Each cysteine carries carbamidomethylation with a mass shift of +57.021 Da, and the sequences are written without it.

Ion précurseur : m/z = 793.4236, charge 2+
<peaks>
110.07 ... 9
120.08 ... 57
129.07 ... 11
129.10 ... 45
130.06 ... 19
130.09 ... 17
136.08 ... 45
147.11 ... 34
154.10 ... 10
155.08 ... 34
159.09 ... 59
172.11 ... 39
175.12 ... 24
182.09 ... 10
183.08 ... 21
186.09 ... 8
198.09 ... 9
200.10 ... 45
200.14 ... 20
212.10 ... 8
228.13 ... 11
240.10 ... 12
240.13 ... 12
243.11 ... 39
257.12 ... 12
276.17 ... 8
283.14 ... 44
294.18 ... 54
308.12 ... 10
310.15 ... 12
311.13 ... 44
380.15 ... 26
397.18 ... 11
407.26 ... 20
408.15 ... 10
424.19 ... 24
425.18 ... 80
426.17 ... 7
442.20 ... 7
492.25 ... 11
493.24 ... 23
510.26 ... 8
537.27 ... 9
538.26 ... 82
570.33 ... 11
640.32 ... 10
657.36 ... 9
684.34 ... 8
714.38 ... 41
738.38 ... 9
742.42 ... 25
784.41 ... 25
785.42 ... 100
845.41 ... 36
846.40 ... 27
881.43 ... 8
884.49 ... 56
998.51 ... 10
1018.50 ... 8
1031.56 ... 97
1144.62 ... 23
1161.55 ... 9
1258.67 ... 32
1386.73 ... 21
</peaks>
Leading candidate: QAGANIFVAGSYLFK
Estimated confidence: confident, 99%
Elemental formula: C75H112N18O20; Calculated mass: 1584.8300 Da; Precursor mass error: +1.7 ppm; Explained intensity: 72%; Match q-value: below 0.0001; Neutral mass: 1584.833 Da; Order not shown by the fragments: Q1-A2
Assignments:
y1: 147.11
y2: 294.18
y3: 407.26
y4: 570.33
y5: 657.36
y6: 714.38
y7: 785.42
y8: 884.49
y9: 1031.56
y11: 1258.67
y13: 1386.73
b2: 200.10
b3: 257.12
b5: 442.20
y1-H2O: 129.10
y1-NH3: 130.09
y2-H2O: 276.17
b2-H2O: 182.09
b2-NH3: 183.08
b3-NH3: 240.10
b4-H2O: 310.15
b4-NH3: 311.13
b5-H2O: 424.19
b5-NH3: 425.18
b6-H2O: 537.27
b6-NH3: 538.26
b7-H2O: 684.34
b11-H2O: 998.51
b12-H2O: 1161.55
a2: 172.11
prec-H2O^2: 784.41
internal AG: 129.07
internal AN: 186.09
internal NI-CO: 200.14
internal NI: 228.13
internal GAN: 243.11
internal GSY: 308.12
immonium F: 120.08
immonium Y: 136.08

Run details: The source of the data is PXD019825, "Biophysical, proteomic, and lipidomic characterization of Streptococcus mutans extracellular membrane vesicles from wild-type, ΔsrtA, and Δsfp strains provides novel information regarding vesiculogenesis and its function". Taxon: Streptococcus mutans serotype C. Experimental condition: material: cytoplasmic membrane; medium: Terleckyj defined medium; genotype: srtA deletion. Protease: trypsin. Instrument = Q Exactive HF.